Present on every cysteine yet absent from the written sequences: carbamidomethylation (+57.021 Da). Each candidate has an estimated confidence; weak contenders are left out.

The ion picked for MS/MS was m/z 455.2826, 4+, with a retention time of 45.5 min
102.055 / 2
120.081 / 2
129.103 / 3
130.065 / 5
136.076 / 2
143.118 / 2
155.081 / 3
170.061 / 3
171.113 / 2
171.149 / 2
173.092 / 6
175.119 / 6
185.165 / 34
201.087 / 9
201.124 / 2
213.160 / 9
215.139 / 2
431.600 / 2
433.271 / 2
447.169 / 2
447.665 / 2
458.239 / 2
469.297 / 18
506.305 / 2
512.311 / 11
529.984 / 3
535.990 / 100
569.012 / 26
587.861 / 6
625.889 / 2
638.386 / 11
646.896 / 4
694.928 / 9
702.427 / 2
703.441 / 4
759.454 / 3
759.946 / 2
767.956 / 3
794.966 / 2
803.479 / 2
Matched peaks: y1 +R = 175.12, y7++ = 433.27, y11++ = 646.90, y11+++ = 431.60, y12++ +L = 703.44, y12+++ = 469.30, y13++ +E = 767.96, y13+++ = 512.31, y14++ +A = 803.48, y14+++ = 535.99, y15+++ +V = 569.01, b2 +IV = 213.16, y10-NH3++ = 587.86, y11-NH3++ = 638.39, y12-NH3++ = 694.93, y13-NH3++ = 759.45, y14-NH3++ = 794.97, a2 = 185.17, int VA-CO = 143.12, int VA = 171.11, int AE-CO = 173.09, int AE = 201.09, int LT = 215.14, Imm-E = 102.06
ID: IVAELTGLRPVRPQIR
Certainty: very likely, 90%
PTMs: none
Elemental formula: C81H144N26O21
Calculated mass: 1817.0999 Da
Precursor error: +0.7 ppm
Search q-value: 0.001
From protein: D-amino-acid oxidase (DAO, A0ABI8ACL7)
Location: 375-390
Observed mass: 1817.101 Da
Order not shown by the fragments: T6-R9, P10-I15

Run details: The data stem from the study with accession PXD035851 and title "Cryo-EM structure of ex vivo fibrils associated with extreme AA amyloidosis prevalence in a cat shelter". The material is from Felis catus. Recorded for this sample: strain: domestic short hair; material: kidney; health: AA amyloidosis with renal failure; setting: animal shelter. enzyme=trypsin. Instrument = Q Exactive; fragmentation = HCD.